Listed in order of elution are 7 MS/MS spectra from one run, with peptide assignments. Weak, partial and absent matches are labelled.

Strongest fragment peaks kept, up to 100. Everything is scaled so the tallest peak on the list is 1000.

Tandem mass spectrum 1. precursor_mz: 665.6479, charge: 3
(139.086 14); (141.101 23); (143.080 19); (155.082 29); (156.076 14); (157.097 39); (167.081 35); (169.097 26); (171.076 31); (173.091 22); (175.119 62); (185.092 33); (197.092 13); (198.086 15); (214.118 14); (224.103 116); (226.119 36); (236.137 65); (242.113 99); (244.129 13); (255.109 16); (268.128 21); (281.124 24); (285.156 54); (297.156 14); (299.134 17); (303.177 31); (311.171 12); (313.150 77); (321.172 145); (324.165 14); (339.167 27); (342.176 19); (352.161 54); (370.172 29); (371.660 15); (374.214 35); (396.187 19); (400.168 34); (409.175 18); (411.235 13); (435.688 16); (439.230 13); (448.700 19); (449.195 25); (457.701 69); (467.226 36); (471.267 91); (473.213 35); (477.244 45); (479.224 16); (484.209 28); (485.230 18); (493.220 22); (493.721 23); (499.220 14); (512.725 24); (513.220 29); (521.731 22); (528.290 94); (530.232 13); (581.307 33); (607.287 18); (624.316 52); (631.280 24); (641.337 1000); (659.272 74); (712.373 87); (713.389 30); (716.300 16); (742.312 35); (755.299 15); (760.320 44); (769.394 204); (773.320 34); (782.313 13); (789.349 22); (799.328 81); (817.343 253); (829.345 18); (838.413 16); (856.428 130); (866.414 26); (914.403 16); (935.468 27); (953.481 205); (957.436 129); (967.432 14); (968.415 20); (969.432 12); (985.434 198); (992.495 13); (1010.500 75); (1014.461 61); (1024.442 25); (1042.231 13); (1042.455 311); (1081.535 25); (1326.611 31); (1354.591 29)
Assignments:
| m/z | ion |
|---|---|
| 175.119 | y1 |
| 641.337 | y7 |
| 321.172 | y7 2+ |
| 712.373 | y8 |
| 769.394 | y9 |
| 856.428 | y10 |
| 953.481 | y11 |
| 477.244 | y11 2+ |
| 1010.500 | y12 |
| 1081.535 | y13 |
| 473.213 | b4 |
| 530.232 | b5 |
| 659.272 | b6 |
| 760.320 | b7 |
| 817.343 | b8 |
| 409.175 | b8 2+ |
| 914.403 | b9 |
| 457.701 | b9 2+ |
| 985.434 | b10 |
| 493.220 | b10 2+ |
| 1042.455 | b11 |
| 521.731 | b11 2+ |
| 1354.591 | b15 |
| 624.316 | y7-NH3 |
| 838.413 | y10-H2O |
| 935.468 | y11-H2O |
| 992.495 | y12-H2O |
| 742.312 | b7-H2O |
| 371.660 | b7-H2O 2+ |
| 799.328 | b8-H2O |
| 400.168 | b8-H2O 2+ |
| 448.700 | b9-H2O 2+ |
| 968.415 | b10-NH3 |
| 1024.442 | b11-H2O |
| 512.725 | b11-H2O 2+ |
| 513.220 | b11-NH3 2+ |
| 631.280 | a6 |
| 789.349 | a8 |
| 957.436 | a10 |
| 1014.461 | a11 |
| 1326.611 | a15 |
| 141.101 | int PA-CO |
| 155.082 | int GP |
| 157.097 | int PS-CO |
| 167.081 | int PS-H2O |
| 169.097 | int PA |
| 185.092 | int PS |
| 224.103 | int GPS-H2O |
| 226.119 | int GPA |
| 242.113 | int GPS |
| 299.134 | int GPSG |
| 313.150 | int AGPS |
| 467.226 | int PAGPSG |
| 493.721 | b10 2+ isotope |
Call: (+57.02)-SGDRGETGPAGPSGAPGPAGSR
Confidence: 70%
Neutral mass: 1993.922 Da

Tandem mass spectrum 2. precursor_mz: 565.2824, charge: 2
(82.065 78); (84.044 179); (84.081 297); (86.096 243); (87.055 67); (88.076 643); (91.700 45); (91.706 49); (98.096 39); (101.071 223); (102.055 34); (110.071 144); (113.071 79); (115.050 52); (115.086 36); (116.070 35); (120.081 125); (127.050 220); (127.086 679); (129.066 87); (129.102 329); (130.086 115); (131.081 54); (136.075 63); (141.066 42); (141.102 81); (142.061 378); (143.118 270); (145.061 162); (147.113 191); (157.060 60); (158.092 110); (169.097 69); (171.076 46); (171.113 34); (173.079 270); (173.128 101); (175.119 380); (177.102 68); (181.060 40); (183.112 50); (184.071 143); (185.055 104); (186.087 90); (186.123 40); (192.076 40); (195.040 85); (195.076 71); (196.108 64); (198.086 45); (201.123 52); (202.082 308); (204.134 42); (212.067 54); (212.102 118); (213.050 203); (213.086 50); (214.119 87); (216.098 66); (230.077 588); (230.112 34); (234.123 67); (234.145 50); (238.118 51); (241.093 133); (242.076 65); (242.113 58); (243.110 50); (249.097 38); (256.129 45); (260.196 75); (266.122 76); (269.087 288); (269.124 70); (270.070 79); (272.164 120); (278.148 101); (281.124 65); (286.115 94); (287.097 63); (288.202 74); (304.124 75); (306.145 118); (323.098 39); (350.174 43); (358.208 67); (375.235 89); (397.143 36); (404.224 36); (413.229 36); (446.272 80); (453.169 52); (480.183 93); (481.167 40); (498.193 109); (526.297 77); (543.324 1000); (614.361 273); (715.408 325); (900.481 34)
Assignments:
| m/z | ion |
|---|---|
| 175.119 | y1 |
| 288.202 | y2 |
| 375.235 | y3 |
| 446.272 | y4 |
| 543.324 | y5 |
| 272.164 | y5 2+ |
| 614.361 | y6 |
| 715.408 | y7 |
| 358.208 | y7 2+ |
| 900.481 | y9 |
| 230.077 | b2 |
| 287.097 | b3 |
| 158.092 | y1-NH3 |
| 526.297 | y5-NH3 |
| 413.229 | y8-H2O 2+ |
| 212.067 | b2-H2O |
| 269.087 | b3-H2O |
| 397.143 | b4-H2O |
| 498.193 | b5-H2O |
| 145.061 | a1 |
| 202.082 | a2 |
| 238.118 | int PAS-H2O |
| 243.110 | int GGQ |
| 256.129 | int PAS |
| 84.044 | immonium Q-NH3 |
| 86.096 | immonium L/I |
| 101.071 | immonium Q |
Call: (+57.02)-DGGQTAPASIR
Confidence: 40%
Could also be: D(+57.02)GGQTAPASIR (15%)
These differ only in where the modification sits.
Neutral mass: 1128.550 Da

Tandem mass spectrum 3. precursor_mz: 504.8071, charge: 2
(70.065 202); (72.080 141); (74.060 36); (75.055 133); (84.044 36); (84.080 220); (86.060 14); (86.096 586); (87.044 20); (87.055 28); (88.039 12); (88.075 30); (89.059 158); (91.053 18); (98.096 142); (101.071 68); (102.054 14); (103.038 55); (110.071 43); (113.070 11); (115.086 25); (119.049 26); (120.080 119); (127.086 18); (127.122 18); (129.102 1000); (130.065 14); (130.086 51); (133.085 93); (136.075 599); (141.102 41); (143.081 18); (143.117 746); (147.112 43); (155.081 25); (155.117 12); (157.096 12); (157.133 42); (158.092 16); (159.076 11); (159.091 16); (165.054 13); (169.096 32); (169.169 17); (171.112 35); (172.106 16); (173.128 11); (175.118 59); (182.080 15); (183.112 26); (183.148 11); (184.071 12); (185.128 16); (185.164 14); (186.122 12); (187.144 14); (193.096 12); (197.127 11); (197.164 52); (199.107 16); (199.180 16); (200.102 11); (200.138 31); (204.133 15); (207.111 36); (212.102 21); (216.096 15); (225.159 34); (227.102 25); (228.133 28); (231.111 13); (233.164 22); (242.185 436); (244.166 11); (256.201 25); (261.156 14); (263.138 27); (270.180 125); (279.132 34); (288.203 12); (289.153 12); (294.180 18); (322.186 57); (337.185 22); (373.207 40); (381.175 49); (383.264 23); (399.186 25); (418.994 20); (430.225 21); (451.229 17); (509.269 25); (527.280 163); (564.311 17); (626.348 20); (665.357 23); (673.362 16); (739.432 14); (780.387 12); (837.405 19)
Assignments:
| m/z | ion |
|---|---|
| 147.112 | y1 |
| 373.207 | y3 |
| 430.225 | y4 |
| 527.280 | y5 |
| 626.348 | y6 |
| 739.432 | y7 |
| 157.096 | b1 |
| 270.180 | b2 |
| 383.264 | b3 |
| 130.086 | y1-NH3 |
| 509.269 | y5-H2O |
| 129.102 | a1 |
| 242.185 | a2 |
| 127.086 | int PG-CO |
| 155.081 | int PG |
| 197.127 | int VP |
| 199.107 | int PE-CO |
| 227.102 | int PE |
| 381.175 | int PGPE |
| 70.065 | immonium P |
| 72.080 | immonium V |
| 84.044 | immonium E-H2O |
| 84.080 | immonium K-NH3 |
| 86.096 | immonium L/I |
| 102.054 | immonium E |
Call: (+57.02)-VLLVPGPEK
Confidence: 75%
Neutral mass: 1007.600 Da

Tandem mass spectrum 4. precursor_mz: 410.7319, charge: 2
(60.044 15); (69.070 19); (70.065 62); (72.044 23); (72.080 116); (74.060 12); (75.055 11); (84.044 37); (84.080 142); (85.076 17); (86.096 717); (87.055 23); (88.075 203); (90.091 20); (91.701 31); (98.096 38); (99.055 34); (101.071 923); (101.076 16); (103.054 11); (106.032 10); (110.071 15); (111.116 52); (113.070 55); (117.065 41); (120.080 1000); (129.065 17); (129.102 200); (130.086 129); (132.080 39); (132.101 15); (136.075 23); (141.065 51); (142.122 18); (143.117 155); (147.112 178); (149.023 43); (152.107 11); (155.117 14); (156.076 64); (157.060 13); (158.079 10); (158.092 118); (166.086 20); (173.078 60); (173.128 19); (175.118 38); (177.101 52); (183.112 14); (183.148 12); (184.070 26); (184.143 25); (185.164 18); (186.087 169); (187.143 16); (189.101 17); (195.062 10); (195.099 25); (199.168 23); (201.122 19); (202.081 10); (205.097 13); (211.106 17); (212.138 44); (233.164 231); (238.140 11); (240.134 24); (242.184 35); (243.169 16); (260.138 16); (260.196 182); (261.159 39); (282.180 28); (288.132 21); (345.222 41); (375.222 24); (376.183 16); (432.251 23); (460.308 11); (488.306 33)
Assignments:
| m/z | ion |
|---|---|
| 147.112 | y1 |
| 260.196 | y2 |
| 375.222 | y3 |
| 488.306 | y4 |
| 129.065 | b1 |
| 186.087 | b2 |
| 129.102 | y1-H2O |
| 130.086 | y1-NH3 |
| 242.184 | y2-H2O |
| 243.169 | y2-NH3 |
| 101.071 | a1 |
| 158.092 | a2 |
| 177.101 | int GF-CO |
| 205.097 | int GF |
| 233.164 | int FL-CO |
| 261.159 | int FL |
| 376.183 | int FLD |
| 84.080 | immonium K-NH3 |
| 86.096 | immonium L/I |
| 120.080 | immonium F |
Call: (+57.02)-AGFLDLK
Confidence: 85%
Modified residues: carbamidomethylation on the N-terminus
Precursor error: +0.2 ppm
Bond coverage: 6 of 6
Neutral mass: 819.449 Da

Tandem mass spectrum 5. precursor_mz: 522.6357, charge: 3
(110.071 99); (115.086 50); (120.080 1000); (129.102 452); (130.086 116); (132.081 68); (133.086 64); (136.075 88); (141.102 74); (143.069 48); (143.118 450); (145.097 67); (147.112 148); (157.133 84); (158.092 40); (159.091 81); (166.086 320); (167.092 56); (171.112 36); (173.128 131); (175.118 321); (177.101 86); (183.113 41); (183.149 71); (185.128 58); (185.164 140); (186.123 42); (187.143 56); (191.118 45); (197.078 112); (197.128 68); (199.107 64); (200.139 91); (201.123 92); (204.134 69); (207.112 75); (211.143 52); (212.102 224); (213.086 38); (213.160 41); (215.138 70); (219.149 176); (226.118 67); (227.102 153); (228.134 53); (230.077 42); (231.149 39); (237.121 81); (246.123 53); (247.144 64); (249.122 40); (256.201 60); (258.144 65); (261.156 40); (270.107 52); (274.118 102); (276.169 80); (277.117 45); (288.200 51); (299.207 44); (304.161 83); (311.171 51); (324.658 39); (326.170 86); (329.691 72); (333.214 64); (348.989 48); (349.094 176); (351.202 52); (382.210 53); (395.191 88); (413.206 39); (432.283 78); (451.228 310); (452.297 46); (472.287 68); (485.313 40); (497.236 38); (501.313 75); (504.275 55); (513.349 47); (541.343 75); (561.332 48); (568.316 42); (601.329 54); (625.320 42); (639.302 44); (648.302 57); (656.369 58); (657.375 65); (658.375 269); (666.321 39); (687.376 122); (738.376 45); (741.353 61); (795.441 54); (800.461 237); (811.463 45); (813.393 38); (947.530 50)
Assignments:
| m/z | ion |
|---|---|
| 147.112 | y1 |
| 333.214 | y3 |
| 432.283 | y4 |
| 561.332 | y5 |
| 658.375 | y6 |
| 329.691 | y6 2+ |
| 171.112 | b1 |
| 299.207 | b2 |
| 568.316 | b5 |
| 795.441 | b7 |
| 129.102 | y1-H2O |
| 130.086 | y1-NH3 |
| 141.102 | b2-H2O 2+ |
| 143.118 | a1 |
Call: (+57.02)-LKGPDINLPEVSVK
Confidence: 70%
Neutral mass: 1564.885 Da

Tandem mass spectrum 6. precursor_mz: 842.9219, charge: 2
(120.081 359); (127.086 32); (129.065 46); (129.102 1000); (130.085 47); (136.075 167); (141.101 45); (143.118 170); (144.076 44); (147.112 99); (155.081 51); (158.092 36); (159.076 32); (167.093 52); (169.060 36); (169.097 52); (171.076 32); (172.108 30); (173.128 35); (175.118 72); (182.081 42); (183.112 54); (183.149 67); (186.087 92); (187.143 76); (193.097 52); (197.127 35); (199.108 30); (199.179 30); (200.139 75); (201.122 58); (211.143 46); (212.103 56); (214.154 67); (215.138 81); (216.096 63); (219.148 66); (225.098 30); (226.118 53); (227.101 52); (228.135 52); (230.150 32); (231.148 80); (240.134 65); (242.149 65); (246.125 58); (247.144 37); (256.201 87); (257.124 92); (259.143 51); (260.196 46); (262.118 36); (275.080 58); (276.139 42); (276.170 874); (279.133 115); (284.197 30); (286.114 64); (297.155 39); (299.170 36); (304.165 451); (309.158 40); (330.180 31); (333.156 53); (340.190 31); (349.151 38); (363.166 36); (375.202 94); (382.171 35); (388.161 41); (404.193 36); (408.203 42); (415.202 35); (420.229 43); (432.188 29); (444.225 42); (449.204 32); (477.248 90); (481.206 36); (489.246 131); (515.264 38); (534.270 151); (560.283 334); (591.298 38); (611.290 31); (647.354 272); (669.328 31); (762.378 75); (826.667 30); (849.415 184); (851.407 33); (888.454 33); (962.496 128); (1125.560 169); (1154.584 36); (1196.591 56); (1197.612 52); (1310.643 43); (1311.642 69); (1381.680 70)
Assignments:
| m/z | ion |
|---|---|
| 147.112 | y1 |
| 260.196 | y2 |
| 420.229 | y3 |
| 477.248 | y4 |
| 534.270 | y5 |
| 647.354 | y6 |
| 762.378 | y7 |
| 849.415 | y8 |
| 962.496 | y9 |
| 1125.560 | y10 |
| 1196.591 | y11 |
| 1310.643 | y12 |
| 1381.680 | y13 |
| 304.165 | b2 |
| 375.202 | b3 |
| 489.246 | b4 |
| 560.283 | b5 |
| 130.085 | y1-NH3 |
| 129.102 | a1 |
| 276.170 | a2 |
| 158.092 | int AN-CO |
| 173.128 | int LS-CO |
| 183.112 | int LS-H2O |
| 186.087 | int AN |
| 201.122 | int LS |
| 228.135 | int LGG |
| 257.124 | int ANA |
| 275.080 | int GGC(+57.02) |
| 333.156 | int FAN |
| 349.151 | int NAY |
| 388.161 | int LGGC(+57.02) |
| 404.193 | int FANA |
| 120.081 | immonium F |
| 136.075 | immonium Y |
| 1311.642 | y12 isotope |
Call: (+57.02)-VFANAYLSDLGGC(+57.02)IK
Confidence: 75%
Neutral mass: 1683.829 Da

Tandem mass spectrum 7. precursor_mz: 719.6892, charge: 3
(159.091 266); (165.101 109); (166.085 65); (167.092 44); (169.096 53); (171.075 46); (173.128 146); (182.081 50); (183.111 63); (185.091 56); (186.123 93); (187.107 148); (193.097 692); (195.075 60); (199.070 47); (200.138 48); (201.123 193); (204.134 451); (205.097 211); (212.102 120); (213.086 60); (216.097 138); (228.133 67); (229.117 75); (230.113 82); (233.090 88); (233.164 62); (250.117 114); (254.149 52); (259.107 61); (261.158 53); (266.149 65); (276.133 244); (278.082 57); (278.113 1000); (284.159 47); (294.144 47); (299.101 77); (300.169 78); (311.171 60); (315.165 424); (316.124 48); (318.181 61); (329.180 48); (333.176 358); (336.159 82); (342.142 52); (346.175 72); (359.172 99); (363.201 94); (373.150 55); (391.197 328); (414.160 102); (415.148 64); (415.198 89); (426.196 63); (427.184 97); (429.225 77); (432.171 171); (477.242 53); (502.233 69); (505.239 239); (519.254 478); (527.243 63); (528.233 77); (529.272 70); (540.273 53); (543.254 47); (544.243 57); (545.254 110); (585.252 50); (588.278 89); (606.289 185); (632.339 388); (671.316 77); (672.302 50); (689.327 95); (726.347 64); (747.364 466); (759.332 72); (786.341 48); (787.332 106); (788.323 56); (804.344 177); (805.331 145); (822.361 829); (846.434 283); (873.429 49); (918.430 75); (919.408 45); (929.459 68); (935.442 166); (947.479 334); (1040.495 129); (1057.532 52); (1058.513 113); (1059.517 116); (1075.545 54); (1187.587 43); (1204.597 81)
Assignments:
| m/z | ion |
|---|---|
| 204.134 | y2 |
| 333.176 | y3 |
| 167.092 | y3 2+ |
| 519.254 | y4 |
| 632.339 | y5 |
| 747.364 | y6 |
| 846.434 | y7 |
| 947.479 | y8 |
| 1075.545 | y9 |
| 278.113 | b2 |
| 391.197 | b3 |
| 505.239 | b4 |
| 606.289 | b5 |
| 822.361 | b7 |
| 935.442 | b8 |
| 186.123 | y2-H2O |
| 187.107 | y2-NH3 |
| 315.165 | y3-H2O |
| 502.233 | y4-NH3 |
| 1057.532 | y9-H2O |
| 1058.513 | y9-NH3 |
| 529.272 | y9-H2O 2+ |
| 1204.597 | y10-H2O |
| 588.278 | b5-H2O |
| 689.327 | b6-H2O |
| 804.344 | b7-H2O |
| 805.331 | b7-NH3 |
| 193.097 | a1 |
| 250.117 | a2 |
| 363.201 | a3 |
| 477.242 | a4 |
| 173.128 | int TV-CO |
| 183.111 | int TV-H2O |
| 200.138 | int IN-CO |
| 201.123 | int TV |
| 212.102 | int QT-H2O |
| 216.097 | int NT |
| 228.133 | int IN |
| 229.117 | int DI |
| 230.113 | int QT |
| 233.164 | int IF-CO |
| 261.158 | int IF |
| 276.133 | int FQ |
| 300.169 | int LW |
| 311.171 | int INT-H2O |
| 329.180 | int INT |
| 373.150 | int WEG |
| 415.198 | int DLW |
| 432.171 | int NTTD |
| 544.243 | int DLWE |
| 159.091 | immonium W |
| 1059.517 | y9-NH3 isotope |
Call: (+57.02)-YGINTTDIFQTVDLWEGK
Confidence: 70%
Neutral mass: 2156.046 Da

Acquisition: Recorded for this sample: genotype: wild type. Protease used: trypsin. Fragmentation by HCD.